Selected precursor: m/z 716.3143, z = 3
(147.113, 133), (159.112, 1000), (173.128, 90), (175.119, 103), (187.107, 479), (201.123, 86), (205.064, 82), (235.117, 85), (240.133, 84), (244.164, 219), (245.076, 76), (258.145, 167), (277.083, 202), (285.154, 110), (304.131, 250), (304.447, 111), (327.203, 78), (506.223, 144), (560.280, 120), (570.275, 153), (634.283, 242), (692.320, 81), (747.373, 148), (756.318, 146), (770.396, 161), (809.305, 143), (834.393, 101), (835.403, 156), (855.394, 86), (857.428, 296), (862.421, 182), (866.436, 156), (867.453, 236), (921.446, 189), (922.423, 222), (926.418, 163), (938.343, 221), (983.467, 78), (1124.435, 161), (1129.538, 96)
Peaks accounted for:
  147.113 y1
  244.164 y2
  506.223 y4
  634.283 y5
  747.373 y6
  834.393 y7
  921.446 y8
  187.107 b2
  258.145 b3
  327.203 y3-CH4SO
  770.396 y7-CH4SO
  857.428 y8-CH4SO
  240.133 b3-H2O
  159.112 a2
  173.128 int SL-CO
  201.123 int SL
  277.083 int EM(+15.99)
Suggested sequence: SVASNQSEM(+15.99)EFSSLQDM(+15.99)PK
Estimated confidence: almost certain, 99%
Mods: oxidation on M9 and oxidation on M17
Molecular formula: C87H139N23O36S2
Theoretical neutral mass: 2145.9195 Da
Precursor error: +0.8 ppm
Intensity explained: 54%
Bonds covered: 9 of 18
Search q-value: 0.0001
Protein: Cell cycle and apoptosis regulator protein 2 (CCAR2, Q8N163)
Residues: 675-693
Protein's organism: Homo sapiens
Neutral mass: 2145.921 Da
Residues the ladder does not order: S1-V2, S4-F11, D16-M17

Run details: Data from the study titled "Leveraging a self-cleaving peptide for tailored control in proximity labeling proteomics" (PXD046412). The biological material was derived from Homo sapiens. Conditions of this sample: material: cells; extract: streptavidin pull-down of biotinylated proteins. Digested with trypsin. These spectra were measured on Q Exactive HF. Note that fragments of known charge are reported as if singly charged.